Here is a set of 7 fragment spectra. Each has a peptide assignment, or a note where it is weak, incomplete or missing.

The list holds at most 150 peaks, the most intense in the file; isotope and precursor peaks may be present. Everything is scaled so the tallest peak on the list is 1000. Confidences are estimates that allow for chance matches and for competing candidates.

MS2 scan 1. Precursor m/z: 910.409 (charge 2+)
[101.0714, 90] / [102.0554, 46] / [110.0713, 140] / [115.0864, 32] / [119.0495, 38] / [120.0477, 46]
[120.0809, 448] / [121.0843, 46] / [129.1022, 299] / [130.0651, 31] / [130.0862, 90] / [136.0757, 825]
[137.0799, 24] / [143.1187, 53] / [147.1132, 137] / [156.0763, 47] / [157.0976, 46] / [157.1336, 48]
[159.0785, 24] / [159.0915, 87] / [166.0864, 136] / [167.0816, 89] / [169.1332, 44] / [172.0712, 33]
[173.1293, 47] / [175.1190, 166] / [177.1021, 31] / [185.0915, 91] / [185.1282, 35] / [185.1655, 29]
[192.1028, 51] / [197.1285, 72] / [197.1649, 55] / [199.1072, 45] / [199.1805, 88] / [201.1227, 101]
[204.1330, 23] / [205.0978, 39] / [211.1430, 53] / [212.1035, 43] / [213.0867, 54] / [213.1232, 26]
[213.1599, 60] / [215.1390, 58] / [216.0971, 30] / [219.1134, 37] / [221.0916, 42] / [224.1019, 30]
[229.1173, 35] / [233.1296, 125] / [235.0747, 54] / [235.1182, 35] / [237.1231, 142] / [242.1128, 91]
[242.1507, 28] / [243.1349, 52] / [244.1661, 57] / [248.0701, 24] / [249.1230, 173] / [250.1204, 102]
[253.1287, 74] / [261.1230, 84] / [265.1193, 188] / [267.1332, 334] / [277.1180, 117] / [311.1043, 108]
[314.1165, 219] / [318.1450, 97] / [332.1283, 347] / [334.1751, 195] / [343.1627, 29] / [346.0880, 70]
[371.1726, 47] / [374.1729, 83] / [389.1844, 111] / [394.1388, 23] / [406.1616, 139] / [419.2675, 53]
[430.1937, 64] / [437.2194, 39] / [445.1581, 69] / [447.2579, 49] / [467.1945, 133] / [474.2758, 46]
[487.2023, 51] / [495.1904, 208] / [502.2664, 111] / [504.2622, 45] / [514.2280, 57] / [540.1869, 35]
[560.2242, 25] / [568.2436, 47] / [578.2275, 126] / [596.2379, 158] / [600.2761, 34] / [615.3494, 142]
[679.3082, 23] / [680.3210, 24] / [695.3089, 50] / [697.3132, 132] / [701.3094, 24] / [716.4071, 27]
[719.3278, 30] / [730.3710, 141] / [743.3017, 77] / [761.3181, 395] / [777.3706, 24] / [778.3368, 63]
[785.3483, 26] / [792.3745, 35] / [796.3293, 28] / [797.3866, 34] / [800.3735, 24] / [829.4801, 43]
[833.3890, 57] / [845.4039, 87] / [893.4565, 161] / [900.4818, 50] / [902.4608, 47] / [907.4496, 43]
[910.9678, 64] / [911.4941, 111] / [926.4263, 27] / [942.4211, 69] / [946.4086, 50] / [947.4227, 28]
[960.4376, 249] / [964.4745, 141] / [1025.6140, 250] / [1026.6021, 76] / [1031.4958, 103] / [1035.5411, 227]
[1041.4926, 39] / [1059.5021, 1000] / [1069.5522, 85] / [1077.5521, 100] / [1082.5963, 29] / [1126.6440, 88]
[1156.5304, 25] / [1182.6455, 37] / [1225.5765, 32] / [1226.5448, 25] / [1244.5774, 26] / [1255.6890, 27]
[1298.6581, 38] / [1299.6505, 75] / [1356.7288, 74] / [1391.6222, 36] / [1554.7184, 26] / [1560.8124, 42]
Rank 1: KMEIIDDDVPSM[Oxidation]YTF
Estimated confidence: more likely than not
Also possible: KMEIIDDDVP[Oxidation]SMYTF (less likely)
The fragments leave the site open.
Assigned peaks for the first candidate: Imm-E at 102.06; Imm-F at 120.08; Imm-F isotope at 121.08; Imm-Y at 136.08; Imm-Y isotope at 137.08; y1+ at 166.09; y2-H2O+ at 249.12; y2+ at 267.13; internal PSM[Oxidation]-H2O at 314.12; internal PSM[Oxidation] at 332.13; internal DDD at 346.09; b3-H2O+ at 371.17; internal MEI at 374.17; b3+ at 389.18; y3+ at 430.19; internal DDDV at 445.16; a4+ at 474.28; internal PSM[Oxidation]Y at 495.19; b4+ at 502.27; internal PSM[Oxidation]YT at 596.24; b5+ at 615.35; y6-CH4SO+ at 697.31; b6+ at 730.37; y6-H2O+ at 743.30; y6+ at 761.32; b7+ at 845.40; b8-H2O+ at 942.42; b8+ at 960.44; b9-H2O+ at 1041.49; b9+ at 1059.50; b10+ at 1156.53; b11-H2O+ at 1225.58; b11-NH3+ at 1226.54

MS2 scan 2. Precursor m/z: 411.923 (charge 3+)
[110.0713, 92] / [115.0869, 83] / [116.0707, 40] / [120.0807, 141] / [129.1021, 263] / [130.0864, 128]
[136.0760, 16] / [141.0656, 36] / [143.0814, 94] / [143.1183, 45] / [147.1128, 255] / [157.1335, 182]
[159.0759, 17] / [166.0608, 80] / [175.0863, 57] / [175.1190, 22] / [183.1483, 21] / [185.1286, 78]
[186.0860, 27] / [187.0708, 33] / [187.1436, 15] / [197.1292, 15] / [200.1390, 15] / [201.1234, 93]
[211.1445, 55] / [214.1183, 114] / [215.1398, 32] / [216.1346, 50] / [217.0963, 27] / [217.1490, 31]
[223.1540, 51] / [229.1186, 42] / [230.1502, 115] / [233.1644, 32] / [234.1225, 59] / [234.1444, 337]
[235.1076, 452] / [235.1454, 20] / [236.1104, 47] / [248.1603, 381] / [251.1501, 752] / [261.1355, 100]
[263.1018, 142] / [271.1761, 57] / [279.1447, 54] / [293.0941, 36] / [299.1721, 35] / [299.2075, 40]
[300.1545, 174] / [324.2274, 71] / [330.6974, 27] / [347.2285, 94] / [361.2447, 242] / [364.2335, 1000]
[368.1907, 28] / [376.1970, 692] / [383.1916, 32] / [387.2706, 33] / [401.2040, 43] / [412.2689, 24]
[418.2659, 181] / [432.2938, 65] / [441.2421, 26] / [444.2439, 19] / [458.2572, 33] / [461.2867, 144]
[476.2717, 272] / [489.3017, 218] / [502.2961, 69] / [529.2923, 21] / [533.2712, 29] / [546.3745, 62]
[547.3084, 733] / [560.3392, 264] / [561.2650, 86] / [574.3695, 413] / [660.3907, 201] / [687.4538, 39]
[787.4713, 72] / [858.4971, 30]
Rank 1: IHLLPLEAKSL
Estimated confidence: about even
Also possible: IHLLPELAKSL (less likely)
The order of two neighbouring residues is in doubt.
Assigned peaks for the first candidate: Imm-H at 110.07; y2-H2O+ at 201.12; a2+ at 223.15; b2+ at 251.15; internal LLP at 324.23; y6++ at 330.70; y3+ at 347.23; b3+ at 364.23; y4+ at 418.27; internal HLLP at 461.29; y5-H2O+ at 529.29; a5+ at 546.37; y5+ at 547.31; b5+ at 574.37; y6+ at 660.39; b6+ at 687.45

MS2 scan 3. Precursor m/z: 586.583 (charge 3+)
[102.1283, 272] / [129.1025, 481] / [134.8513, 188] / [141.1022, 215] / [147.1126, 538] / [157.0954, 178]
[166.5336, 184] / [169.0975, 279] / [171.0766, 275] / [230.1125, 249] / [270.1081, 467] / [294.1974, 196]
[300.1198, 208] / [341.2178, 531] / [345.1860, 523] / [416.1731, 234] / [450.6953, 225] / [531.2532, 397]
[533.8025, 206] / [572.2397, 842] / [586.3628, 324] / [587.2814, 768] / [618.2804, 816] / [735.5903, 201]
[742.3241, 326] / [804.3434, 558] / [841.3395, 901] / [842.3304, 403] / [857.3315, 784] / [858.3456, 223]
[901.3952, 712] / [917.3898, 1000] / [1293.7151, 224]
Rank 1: DGRDGAPGDP[Oxidation]GESGEP[Oxidation]GR
Estimated confidence: less likely
Also possible: DGRDGAP[Oxidation]GDPGESGEP[Oxidation]GR (less likely)
The fragments leave the site open.
Assigned peaks for the first candidate: internal AP-CO at 141.10; internal AP at 169.10; internal P[Oxidation]G at 171.08; internal PGD at 270.11; internal P[Oxidation]GE at 300.12; y3+ at 345.19; y5+ at 531.25; b6+ at 572.24; y6+ at 618.28; y8+ at 804.34; b9+ at 841.34; y9+ at 917.39

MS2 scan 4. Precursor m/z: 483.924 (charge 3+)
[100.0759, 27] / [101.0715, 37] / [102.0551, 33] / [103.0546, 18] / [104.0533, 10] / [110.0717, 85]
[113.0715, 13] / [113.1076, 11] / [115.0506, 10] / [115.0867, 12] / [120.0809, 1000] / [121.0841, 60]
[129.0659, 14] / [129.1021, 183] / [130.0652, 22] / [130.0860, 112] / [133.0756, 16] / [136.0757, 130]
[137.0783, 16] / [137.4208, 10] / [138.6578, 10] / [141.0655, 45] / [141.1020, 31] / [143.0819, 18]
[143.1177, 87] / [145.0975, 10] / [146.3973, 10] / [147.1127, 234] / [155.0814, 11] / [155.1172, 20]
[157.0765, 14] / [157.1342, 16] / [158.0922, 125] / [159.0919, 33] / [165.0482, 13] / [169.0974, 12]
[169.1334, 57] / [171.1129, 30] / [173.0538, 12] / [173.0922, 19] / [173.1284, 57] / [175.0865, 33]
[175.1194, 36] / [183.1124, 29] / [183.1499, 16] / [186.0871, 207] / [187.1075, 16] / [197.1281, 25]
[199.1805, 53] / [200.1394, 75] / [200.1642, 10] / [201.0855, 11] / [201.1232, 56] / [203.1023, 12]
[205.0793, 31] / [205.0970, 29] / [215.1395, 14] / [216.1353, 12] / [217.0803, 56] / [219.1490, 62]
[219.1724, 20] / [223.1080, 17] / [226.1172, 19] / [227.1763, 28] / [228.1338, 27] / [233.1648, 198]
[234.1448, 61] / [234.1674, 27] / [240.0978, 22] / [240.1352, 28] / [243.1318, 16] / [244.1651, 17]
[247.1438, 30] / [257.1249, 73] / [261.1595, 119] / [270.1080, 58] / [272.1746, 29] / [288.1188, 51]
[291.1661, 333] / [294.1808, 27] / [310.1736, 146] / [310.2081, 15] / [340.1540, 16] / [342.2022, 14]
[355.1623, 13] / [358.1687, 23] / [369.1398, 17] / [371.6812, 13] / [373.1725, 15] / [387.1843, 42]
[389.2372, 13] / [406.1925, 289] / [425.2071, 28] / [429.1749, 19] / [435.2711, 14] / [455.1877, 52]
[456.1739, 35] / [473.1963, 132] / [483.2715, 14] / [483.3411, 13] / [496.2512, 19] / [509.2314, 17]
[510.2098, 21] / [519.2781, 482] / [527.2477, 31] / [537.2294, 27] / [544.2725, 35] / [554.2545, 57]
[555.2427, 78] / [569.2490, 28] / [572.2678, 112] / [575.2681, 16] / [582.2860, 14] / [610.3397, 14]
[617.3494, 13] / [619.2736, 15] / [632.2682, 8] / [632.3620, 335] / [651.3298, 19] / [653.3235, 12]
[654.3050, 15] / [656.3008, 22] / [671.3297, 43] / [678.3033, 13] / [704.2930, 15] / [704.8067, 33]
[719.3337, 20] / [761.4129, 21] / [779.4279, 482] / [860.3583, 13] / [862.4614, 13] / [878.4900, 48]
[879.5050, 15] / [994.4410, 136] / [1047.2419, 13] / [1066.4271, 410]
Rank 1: NAATDVVFLIDGSK
Estimated confidence: almost certain
Molecular formula: C64H104N16O22 | Cleavages seen: 12 of 13
Assigned peaks: internal AA-CO at 115.09; Imm-F at 120.08; Imm-F isotope at 121.08; y1-H2O+ at 129.10; y1-NH3+ at 130.09; internal AA at 143.08; internal AT-CO at 145.10; y1+ at 147.11; internal AT-H2O at 155.08; a2+ at 158.09; internal DG at 173.05; internal AT at 173.09; b2+ at 186.09; internal LI-CO at 199.18; y2-H2O+ at 216.14; internal TD at 217.08; internal VF-CO at 219.15; internal LI at 227.18; internal FL-CO at 233.16; y2+ at 234.14; internal FL-CO isotope at 234.17; b3-NH3+ at 240.10; internal VF at 247.14; b3+ at 257.12; internal FL at 261.16; internal ATD-H2O at 270.11; internal ATD at 288.12; y3+ at 291.17; internal LID at 342.20; b4+ at 358.17; internal IDGS at 373.17; internal ATDV at 387.18; y4+ at 406.19; b5-H2O+ at 455.19; b5-NH3+ at 456.17; b5+ at 473.20; y5+ at 519.28; a6+ at 544.27; b6-H2O+ at 554.25; b6-NH3+ at 555.24; b6+ at 572.27; y6+ at 632.36; b7-H2O+ at 653.32; b7-NH3+ at 654.31; b7+ at 671.33; y7-H2O+ at 761.41; y7+ at 779.43; y8+ at 878.49

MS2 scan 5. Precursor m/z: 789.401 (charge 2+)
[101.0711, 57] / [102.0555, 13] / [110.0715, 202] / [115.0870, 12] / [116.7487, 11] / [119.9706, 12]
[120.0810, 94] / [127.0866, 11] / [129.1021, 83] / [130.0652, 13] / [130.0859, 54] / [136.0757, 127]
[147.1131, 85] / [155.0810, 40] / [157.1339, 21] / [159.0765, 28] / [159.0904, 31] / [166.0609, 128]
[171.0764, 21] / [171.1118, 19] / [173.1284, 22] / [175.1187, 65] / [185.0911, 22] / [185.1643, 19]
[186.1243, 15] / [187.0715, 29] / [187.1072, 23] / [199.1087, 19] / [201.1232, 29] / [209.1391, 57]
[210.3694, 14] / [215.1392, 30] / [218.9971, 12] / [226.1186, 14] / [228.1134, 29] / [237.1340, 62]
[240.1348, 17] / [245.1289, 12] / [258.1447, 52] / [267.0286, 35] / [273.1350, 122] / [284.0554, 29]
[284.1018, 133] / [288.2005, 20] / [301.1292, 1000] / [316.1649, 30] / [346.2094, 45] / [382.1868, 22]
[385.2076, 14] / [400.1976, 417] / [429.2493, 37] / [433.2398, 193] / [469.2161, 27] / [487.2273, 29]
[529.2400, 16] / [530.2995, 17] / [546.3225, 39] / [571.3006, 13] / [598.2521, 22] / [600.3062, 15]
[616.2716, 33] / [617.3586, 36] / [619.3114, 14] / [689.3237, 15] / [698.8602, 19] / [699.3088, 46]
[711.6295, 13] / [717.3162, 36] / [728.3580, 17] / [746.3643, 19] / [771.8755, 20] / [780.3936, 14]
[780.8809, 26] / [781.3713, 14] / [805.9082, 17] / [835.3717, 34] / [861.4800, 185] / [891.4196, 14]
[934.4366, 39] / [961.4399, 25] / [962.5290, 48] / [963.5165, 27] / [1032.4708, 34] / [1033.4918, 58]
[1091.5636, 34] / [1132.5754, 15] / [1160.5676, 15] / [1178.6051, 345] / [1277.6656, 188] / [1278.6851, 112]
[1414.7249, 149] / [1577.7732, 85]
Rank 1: YHVSETPFAISAQK
Estimated confidence: almost certain
Molecular formula: C72H108N18O22 | Cleavages seen: 11 of 13
Assigned peaks: Imm-Q at 101.07; Imm-E at 102.06; Imm-H at 110.07; Imm-F at 120.08; y1-H2O+ at 129.10; y1-NH3+ at 130.09; Imm-Y at 136.08; y1+ at 147.11; internal SA at 159.08; internal TP-CO at 171.11; internal IS-CO at 173.13; internal VS at 187.11; internal TP at 199.11; internal IS at 201.12; internal HV-CO at 209.14; internal HV at 237.13; internal PF at 245.13; y2-NH3+ at 258.14; a2+ at 273.14; b2+ at 301.13; internal PFA at 316.16; y3+ at 346.21; b3-H2O+ at 382.19; b3+ at 400.20; internal PFAI at 429.25; y4+ at 433.24; b4-H2O+ at 469.22; b4+ at 487.23; y5+ at 546.32; b5-H2O+ at 598.25; b5+ at 616.27; y6+ at 617.36; a6+ at 689.32; y13-H2O++ at 698.86; b6-H2O+ at 699.31; b6+ at 717.32; prec-H2O++ at 780.39; prec-NH3++ at 780.88; y8+ at 861.48; b8+ at 961.44; y9+ at 962.53; b9+ at 1032.47; y10+ at 1091.56; y11+ at 1178.61; y12+ at 1277.67; y13+ at 1414.72

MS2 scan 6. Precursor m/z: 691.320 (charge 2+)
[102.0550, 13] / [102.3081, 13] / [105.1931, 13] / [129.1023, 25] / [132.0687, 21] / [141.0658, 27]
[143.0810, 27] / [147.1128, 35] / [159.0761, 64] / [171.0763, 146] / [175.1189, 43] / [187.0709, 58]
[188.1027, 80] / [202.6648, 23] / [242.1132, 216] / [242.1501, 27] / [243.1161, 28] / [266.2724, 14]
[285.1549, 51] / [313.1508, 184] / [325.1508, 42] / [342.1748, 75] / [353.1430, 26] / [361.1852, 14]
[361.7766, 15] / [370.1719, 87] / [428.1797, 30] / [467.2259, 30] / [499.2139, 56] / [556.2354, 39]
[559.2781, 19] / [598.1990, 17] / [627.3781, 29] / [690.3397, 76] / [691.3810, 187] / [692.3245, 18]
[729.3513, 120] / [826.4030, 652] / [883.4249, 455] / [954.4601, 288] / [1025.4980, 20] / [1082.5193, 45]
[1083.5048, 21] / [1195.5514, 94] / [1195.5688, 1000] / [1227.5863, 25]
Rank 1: GEP[Oxidation]GAAGPP[Oxidation]GPTGER
Estimated confidence: more likely than not
Assigned peaks: Imm-E at 102.06; internal AA at 143.08; a2+ at 159.08; internal P[Oxidation]G at 171.08; y1+ at 175.12; b2+ at 187.07; internal P[Oxidation]GA at 242.11; internal P[Oxidation]GA isotope at 243.12; internal P[Oxidation]GAA at 313.15; internal GPP[Oxidation]G at 325.15; y3+ at 361.19; internal P[Oxidation]GAAG at 370.17; b5+ at 428.18; internal P[Oxidation]GAAGP at 467.23; b6+ at 499.21; b7+ at 556.24; y5+ at 559.28; y7+ at 729.35; y8+ at 826.40; y9+ at 883.42; y10+ at 954.46; y11+ at 1025.50; y12+ at 1082.52; y13+ at 1195.57

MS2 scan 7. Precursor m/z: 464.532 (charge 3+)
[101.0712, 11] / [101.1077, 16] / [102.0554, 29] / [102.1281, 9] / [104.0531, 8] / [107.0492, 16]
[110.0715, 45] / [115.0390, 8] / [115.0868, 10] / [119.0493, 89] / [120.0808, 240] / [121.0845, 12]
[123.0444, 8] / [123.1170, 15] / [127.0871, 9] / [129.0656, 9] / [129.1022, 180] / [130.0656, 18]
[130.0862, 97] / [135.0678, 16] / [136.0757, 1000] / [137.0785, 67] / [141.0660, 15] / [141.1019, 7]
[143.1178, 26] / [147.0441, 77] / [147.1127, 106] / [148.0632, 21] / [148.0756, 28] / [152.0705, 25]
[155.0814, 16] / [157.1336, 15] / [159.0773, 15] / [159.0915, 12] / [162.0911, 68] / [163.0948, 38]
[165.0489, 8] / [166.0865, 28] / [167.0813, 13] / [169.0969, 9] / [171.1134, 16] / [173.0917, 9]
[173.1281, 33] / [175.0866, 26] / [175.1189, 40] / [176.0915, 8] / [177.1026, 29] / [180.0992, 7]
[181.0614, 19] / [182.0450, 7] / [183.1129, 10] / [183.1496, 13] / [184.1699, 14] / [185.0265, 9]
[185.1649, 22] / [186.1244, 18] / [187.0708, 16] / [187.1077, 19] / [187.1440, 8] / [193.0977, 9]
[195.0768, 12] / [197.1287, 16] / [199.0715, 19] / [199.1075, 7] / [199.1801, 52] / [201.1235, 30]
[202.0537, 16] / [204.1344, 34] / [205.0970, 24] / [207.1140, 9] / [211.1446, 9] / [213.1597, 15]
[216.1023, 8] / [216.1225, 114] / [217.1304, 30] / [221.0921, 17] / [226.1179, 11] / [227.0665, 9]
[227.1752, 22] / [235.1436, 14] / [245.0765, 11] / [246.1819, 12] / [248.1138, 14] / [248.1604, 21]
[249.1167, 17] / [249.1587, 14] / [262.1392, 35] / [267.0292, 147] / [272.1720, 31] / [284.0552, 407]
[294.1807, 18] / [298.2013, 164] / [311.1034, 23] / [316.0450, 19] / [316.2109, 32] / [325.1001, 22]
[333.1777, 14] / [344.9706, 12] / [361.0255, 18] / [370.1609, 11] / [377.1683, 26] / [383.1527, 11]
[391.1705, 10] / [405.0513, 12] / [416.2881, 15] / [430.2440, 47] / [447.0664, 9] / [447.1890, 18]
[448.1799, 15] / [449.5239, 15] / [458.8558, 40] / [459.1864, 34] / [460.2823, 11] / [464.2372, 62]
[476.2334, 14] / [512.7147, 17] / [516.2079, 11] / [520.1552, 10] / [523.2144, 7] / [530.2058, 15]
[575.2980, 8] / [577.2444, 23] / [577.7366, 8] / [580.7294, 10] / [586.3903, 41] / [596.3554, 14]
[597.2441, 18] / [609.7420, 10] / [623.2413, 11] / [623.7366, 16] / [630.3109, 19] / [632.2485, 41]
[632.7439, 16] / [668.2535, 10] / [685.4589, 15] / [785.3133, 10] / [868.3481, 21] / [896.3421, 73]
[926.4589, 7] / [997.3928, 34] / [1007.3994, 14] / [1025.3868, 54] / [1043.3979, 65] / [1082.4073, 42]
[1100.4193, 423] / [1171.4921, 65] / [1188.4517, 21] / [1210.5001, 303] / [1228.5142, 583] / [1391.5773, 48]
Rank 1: YGFNELPAEEGK plus a calcium ion in place of two protons (+37.947 Da), site not determined
Estimated confidence: highly likely
Assigned peaks: Imm-K at 101.11; Imm-E at 102.06; Imm-F at 120.08; Imm-F isotope at 121.08; y1-H2O+ at 129.10; y1-NH3+ at 130.09; Imm-Y at 136.08; Imm-Y isotope at 137.08; internal PA-CO at 141.10; y1+ at 147.11; internal EG-CO at 159.08; internal PA at 169.10; internal GF-CO at 177.10; internal LP-CO at 183.15; y2-H2O+ at 186.12; internal EG at 187.07; y2-NH3+ at 187.11; a2+ at 193.10; y2+ at 204.13; internal GF at 205.10; internal LP at 211.14; b2+ at 221.09; y3+ at 333.18; y7++ at 391.17; internal GFNE at 448.18; prec-NH3+++ at 458.86; prec-NH3+++ isotope at 459.19; y9++ at 512.71; y10-H2O++ at 577.24; y10-NH3++ at 577.74; y6+ at 668.25; y9-NH3+ at 1007.40; y10+ at 1171.49; b10+ at 1188.45; y11-H2O+ at 1210.50; y11+ at 1228.51; prec+ at 1391.58

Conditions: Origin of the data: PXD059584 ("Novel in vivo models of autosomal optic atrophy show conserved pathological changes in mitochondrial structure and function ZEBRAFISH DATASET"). The sample was sourced from Danio rerio. Digest: trypsin. Recorded on Q Exactive. Where isotope peaks gave a fragment's charge, it was converted to its singly charged m/z.